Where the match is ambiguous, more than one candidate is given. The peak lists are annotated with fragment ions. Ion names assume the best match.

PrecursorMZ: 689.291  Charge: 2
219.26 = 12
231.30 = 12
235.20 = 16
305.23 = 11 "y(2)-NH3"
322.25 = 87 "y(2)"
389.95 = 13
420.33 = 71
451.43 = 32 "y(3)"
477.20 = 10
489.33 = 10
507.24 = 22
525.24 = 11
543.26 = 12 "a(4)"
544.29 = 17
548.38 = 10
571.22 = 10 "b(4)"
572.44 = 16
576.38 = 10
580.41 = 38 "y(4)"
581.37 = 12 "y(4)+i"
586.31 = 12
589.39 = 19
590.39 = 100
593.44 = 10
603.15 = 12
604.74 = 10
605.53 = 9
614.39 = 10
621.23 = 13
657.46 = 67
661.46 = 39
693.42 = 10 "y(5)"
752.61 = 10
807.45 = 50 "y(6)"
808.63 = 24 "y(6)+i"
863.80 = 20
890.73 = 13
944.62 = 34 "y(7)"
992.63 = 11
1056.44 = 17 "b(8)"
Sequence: [Acetyl]-M[Oxidation]EDHNLEEFR [99%]
Elemental formula: C57H84N16O22S
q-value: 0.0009
Protein: F-box/WD repeat-containing protein 8 (Fbxw8, P0DL28)
Neutral mass: 1376.567 Da
Order not shown by the fragments: M1-D3, F9-R10

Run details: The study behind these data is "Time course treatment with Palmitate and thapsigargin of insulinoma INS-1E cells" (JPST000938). The specimen is from Rattus rattus. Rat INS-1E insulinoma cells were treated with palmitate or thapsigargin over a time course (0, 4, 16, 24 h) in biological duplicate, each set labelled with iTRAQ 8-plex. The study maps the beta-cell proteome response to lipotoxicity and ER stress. Conditions of this sample: material: INS-1E insulinoma cells; strain: INS-1E. Peptides were generated by digestion with trypsin. Instrument: LTQ Orbitrap Velos (fragmentation by CID). Low-resolution MS/MS; allow 0.5 m/z on fragment masses.